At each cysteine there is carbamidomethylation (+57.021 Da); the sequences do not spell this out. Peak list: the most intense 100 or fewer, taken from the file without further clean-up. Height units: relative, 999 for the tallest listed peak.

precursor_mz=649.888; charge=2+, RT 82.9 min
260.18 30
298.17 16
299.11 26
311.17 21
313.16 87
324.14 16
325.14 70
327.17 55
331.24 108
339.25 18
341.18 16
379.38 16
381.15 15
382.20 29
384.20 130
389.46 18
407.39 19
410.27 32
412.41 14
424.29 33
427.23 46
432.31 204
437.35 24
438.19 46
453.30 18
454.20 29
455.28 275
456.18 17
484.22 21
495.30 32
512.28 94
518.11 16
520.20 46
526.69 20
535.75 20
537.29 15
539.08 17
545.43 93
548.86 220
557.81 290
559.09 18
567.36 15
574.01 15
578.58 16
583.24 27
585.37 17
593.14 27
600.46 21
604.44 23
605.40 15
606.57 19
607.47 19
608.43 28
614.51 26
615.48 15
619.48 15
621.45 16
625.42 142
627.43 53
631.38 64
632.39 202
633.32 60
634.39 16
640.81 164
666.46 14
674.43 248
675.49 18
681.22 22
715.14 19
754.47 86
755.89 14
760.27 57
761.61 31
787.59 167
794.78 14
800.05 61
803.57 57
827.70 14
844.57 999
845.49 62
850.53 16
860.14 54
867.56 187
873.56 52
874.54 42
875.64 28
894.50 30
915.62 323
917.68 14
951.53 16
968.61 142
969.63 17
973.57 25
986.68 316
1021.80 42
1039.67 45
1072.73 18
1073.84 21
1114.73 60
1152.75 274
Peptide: ALQAAGLEITAIK
Probability: 99%
Runners-up: none found
Calculated mass: 1297.7606 Da
Matched intensity: 72%
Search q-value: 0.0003
Observed mass: 1297.761 Da
Order taken from the database: none
Explained peaks:
260.18: y2
313.16: b3
331.24: y3
384.20: b4
427.23: a5
432.31: y4
437.35: b5-18
438.19: b5-17
455.28: b5
456.18: b5 M+1
495.30: b6-17
512.28: b6
545.43: y5
548.86: y11-18^2
557.81: y11^2
608.43: b7-17
614.51: y12^2
625.42: b7
640.81: parent-18^2
674.43: y6
675.49: y6 M+1
754.47: b8
787.59: y7
844.57: y8
845.49: y8 M+1
867.56: b9
915.62: y9
968.61: b10
986.68: y10
1039.67: b11
1114.73: y11
1152.75: b12

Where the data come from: The sample derives from Thermaerobacillus caldiproteolyticus. The sample: strain: 1A02591; material: culture supernatant (secretome); medium: casein medium (0.3% casein, 0.2% yeast extract, artificial seawater, pH 7.5); time: 12 h growth at 55°C; extract: TCA/acetone precipitated proteins, trypsin digest; genome: JAEILW000000000. The proteins had been digested by trypsin. Instrument: LTQ Orbitrap Elite; fragmentation: CID. Low-resolution MS/MS; allow 0.5 m/z on fragment masses.